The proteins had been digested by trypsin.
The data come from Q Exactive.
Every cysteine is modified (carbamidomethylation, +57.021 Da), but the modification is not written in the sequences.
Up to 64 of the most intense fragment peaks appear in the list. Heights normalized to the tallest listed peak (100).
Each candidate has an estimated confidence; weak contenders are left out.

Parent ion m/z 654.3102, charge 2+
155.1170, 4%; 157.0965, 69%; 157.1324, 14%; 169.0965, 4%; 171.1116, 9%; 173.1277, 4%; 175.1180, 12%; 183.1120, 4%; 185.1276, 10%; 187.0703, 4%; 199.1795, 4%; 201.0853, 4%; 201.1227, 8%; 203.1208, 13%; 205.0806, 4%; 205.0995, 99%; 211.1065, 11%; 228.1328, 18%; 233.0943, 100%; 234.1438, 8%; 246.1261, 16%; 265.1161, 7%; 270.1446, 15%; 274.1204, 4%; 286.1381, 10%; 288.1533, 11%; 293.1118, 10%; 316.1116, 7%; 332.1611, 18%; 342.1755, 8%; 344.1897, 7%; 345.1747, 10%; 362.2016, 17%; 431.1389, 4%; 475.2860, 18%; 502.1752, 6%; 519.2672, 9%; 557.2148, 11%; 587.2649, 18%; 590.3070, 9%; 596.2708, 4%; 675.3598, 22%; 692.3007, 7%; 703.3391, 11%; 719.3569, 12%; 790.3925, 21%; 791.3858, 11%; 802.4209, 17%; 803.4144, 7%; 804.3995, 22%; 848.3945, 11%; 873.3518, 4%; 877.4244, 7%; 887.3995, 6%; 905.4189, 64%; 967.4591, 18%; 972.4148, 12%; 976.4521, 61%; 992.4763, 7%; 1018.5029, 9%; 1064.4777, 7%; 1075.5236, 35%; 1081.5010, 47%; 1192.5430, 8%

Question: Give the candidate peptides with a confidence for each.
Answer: TMVADAEDLQSK
P(correct): 99%

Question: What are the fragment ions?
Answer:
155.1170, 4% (?); 157.0965, 69% (?); 157.1324, 14% (?); 169.0965, 4% (?); 171.1116, 9% (int(VA)); 173.1277, 4% (?); 175.1180, 12% (?); 183.1120, 4% (?); 185.1276, 10% (?); 187.0703, 4% (int(AD)); 199.1795, 4% (?); 201.0853, 4% (int(AE)); 201.1227, 8% (?); 203.1208, 13% (?); 205.0806, 4% (?); 205.0995, 99% (a2+); 211.1065, 11% (?); 228.1328, 18% (?); 233.0943, 100% (b2+); 234.1438, 8% (y2+); 246.1261, 16% (?); 265.1161, 7% (?); 270.1446, 15% (?); 274.1204, 4% (?); 286.1381, 10% (int(VAD)); 288.1533, 11% (?); 293.1118, 10% (?); 316.1116, 7% (int(DAE)); 332.1611, 18% (b3+); 342.1755, 8% (?); 344.1897, 7% (y3-H2O+); 345.1747, 10% (y3-NH3+); 362.2016, 17% (y3+); 431.1389, 4% (int(DAED)); 475.2860, 18% (y4+); 502.1752, 6% (?); 519.2672, 9% (?); 557.2148, 11% (?); 587.2649, 18% (?); 590.3070, 9% (y5+); 596.2708, 4% (?); 675.3598, 22% (?); 692.3007, 7% (?); 703.3391, 11% (?); 719.3569, 12% (y6+); 790.3925, 21% (y7+); 791.3858, 11% (?); 802.4209, 17% (?); 803.4144, 7% (?); 804.3995, 22% (?); 848.3945, 11% (?); 873.3518, 4% (?); 877.4244, 7% (?); 887.3995, 6% (y8-H2O+); 905.4189, 64% (y8+); 967.4591, 18% (?); 972.4148, 12% (?); 976.4521, 61% (y9+); 992.4763, 7% (?); 1018.5029, 9% (?); 1064.4777, 7% (?); 1075.5236, 35% (y10+); 1081.5010, 47% (?); 1192.5430, 8% (?)

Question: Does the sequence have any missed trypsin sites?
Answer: The peptide contains none.

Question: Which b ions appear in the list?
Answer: b2 and b3.

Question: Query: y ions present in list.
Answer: y2, y3, y4, y5, y6, y7, y8, y9 and y10.